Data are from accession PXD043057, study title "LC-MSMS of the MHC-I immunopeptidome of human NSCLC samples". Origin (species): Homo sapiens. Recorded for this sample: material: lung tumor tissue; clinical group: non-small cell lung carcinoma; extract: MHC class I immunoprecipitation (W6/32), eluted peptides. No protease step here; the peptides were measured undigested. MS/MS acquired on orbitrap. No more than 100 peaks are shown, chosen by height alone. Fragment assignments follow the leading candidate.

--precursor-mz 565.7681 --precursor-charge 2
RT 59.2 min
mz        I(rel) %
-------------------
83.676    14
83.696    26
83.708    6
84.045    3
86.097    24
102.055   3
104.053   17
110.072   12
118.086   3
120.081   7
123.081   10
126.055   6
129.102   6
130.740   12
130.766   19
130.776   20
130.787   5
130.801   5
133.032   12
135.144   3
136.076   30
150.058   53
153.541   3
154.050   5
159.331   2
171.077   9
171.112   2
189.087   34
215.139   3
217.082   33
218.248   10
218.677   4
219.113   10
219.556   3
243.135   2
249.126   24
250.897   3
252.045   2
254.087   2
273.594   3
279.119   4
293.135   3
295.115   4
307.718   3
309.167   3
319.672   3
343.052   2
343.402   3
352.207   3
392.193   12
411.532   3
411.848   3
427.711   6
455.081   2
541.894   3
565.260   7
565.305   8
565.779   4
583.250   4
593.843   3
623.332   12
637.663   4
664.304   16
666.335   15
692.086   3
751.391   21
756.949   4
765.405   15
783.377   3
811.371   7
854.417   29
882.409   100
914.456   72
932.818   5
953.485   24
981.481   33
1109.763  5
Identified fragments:
  882.409 b7
  914.456 y7
  150.058 y1
  189.087 a2
  217.082 b2
  981.481 b8
  136.076 Imm-Y
  854.417 a7
  249.126 y2
  953.485 a8
  751.391 y6
  104.053 Imm-M
  664.304 b5
  623.332 y5
  219.113 int(FA)
  120.081 Imm-F
  811.371 b6
  783.377 a6
  84.045 Imm-E-H2O
  102.055 Imm-E
  171.112 int(AV)
Sequence: SEYQRFAVM
ID confidence: near certain, 99%
Mods: none
Calculated mass: 1129.5226 Da
Intensity explained: 59%
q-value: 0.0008
Taxon: Homo sapiens
Precursor neutral mass: 1129.522 Da
Residues the ladder does not order: S1-E2